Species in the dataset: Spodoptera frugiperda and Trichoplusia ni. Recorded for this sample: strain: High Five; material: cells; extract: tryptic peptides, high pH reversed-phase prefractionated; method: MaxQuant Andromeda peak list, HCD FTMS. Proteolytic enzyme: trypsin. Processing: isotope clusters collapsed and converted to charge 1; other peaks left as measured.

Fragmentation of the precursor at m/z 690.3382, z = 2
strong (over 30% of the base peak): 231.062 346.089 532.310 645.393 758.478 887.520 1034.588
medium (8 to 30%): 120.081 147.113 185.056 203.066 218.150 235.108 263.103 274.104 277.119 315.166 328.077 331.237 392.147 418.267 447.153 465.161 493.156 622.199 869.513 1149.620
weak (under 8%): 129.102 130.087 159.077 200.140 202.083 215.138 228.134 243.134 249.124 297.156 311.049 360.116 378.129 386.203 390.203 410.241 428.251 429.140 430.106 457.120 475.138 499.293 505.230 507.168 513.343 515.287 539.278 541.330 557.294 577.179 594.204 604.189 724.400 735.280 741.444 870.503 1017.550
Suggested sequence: DDDFELLNSLAK
Certainty: 0.99
Modifications: none
Monoisotopic mass: 1378.6616 Da
Share of listed intensity explained: 90%
Bonds covered: 10 of 11
Protein's organism: Trichoplusia ni
Stretches of unproven order: none
Peak labels: 120.081 imm. F; 129.102 y1-H2O; 130.087 y1-NH3; 147.113 y1; 200.140 y2-H2O; 202.083 internal NS; 203.066 a2; 215.138 internal EL-CO; 218.150 y2; 228.134 internal LN; 231.062 b2; 235.108 internal DF-CO; 243.134 internal EL; 249.124 internal FE-CO; 263.103 internal DF; 277.119 internal FE; 297.156 internal LNS-H2O; 315.166 internal LNS; 328.077 b3-H2O; 331.237 y3; 346.089 b3; 378.129 internal DDF; 386.203 internal NSLA; 390.203 internal FEL; 392.147 internal DFE; 418.267 y4; 428.251 internal LLNS; 465.161 a4; 493.156 b4; 505.230 internal DFEL; 515.287 y5-NH3; 532.310 y5; 594.204 a5; 604.189 b5-H2O; 622.199 b5; 645.393 y6; 735.280 b6; 758.478 y7; 869.513 y8-H2O; 870.503 y8-NH3; 887.520 y8; 1034.588 y9; 1149.620 y10